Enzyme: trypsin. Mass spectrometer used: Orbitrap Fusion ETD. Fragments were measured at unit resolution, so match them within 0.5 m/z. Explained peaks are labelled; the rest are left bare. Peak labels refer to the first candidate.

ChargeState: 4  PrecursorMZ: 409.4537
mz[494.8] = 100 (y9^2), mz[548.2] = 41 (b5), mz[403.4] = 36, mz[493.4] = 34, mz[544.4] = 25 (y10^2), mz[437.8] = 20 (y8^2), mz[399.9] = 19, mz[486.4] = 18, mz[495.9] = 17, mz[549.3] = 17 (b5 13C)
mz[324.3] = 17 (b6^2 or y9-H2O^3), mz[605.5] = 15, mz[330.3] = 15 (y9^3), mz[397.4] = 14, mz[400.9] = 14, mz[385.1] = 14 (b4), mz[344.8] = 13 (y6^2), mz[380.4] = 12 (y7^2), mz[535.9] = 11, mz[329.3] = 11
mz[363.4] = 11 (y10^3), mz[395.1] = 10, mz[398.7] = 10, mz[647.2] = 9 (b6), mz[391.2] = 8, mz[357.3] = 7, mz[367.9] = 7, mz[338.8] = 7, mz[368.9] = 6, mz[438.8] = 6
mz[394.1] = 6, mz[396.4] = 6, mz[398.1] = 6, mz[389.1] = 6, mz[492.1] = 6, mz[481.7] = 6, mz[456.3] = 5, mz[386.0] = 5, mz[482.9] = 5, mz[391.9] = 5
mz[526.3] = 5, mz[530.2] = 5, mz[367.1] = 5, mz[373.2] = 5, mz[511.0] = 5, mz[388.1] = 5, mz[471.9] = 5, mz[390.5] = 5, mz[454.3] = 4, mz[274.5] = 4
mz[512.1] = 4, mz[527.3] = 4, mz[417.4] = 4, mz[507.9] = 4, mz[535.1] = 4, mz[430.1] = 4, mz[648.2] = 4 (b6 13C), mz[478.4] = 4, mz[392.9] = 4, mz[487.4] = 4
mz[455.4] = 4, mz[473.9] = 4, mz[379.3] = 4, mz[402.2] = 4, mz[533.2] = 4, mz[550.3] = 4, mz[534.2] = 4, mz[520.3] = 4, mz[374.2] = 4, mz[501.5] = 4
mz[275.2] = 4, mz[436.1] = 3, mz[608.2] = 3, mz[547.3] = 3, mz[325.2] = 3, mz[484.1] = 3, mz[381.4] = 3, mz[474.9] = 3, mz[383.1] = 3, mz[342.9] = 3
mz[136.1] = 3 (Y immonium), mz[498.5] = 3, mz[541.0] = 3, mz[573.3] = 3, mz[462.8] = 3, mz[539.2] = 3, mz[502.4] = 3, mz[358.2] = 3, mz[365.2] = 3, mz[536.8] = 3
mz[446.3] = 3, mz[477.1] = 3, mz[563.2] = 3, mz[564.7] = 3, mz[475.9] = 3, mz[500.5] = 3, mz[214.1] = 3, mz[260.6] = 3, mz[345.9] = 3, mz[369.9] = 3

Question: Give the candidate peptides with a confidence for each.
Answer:
1. LGDVYVNDAFGTAHR (0.99)

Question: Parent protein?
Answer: Phosphoglycerate kinase 1 (Pgk1, P09411), residues 157 to 171 (shared; other genes: 1).

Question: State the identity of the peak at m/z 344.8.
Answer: m/z 344.8 represents y6^2, namely the last 6 residues (FGTAHR), charge 2+.

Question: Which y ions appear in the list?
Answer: y6, y7, y8, y9 and y10.